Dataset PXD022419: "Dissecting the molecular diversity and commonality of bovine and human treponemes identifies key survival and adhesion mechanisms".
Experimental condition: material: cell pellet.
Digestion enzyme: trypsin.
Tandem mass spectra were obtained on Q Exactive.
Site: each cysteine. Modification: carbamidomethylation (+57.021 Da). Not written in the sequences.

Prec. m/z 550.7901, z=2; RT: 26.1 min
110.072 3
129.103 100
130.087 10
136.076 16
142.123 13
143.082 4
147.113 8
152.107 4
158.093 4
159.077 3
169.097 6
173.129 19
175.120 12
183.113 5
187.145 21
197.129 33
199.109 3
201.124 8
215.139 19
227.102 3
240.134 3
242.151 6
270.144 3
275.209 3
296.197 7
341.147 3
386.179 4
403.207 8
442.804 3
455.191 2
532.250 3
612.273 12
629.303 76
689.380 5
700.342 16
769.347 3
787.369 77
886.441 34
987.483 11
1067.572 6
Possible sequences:
1. ITVSAPENNR, 0.99
Modified residues: none
Elemental formula: C45H77N15O17
Matched intensity: 67%
Bonds covered: 8 of 9
Protein: HutD family protein (FUT82_07375, A0A0B7GVX5)
Protein positions: 152-161
Residues whose order the peaks leave open: none
Fragment matches:
| m/z | ion |
|---|---|
| 158.093 | y1-NH3 |
| 159.077 | int. SA |
| 169.097 | int. AP |
| 173.129 | int. TV-CO |
| 175.120 | y1 |
| 183.113 | int. TV-H2O |
| 187.145 | a2 |
| 197.129 | b2-H2O |
| 199.109 | int. PE-CO |
| 201.124 | int. TV |
| 215.139 | b2 |
| 227.102 | int. PE |
| 296.197 | b3-H2O |
| 341.147 | int. PEN |
| 386.179 | y3-NH3 |
| 403.207 | y3 |
| 455.191 | int. PENN |
| 532.250 | y4 |
| 612.273 | y5-NH3 |
| 629.303 | y5 |
| 700.342 | y6 |
| 787.369 | y7 |
| 886.441 | y8 |
| 987.483 | y9 |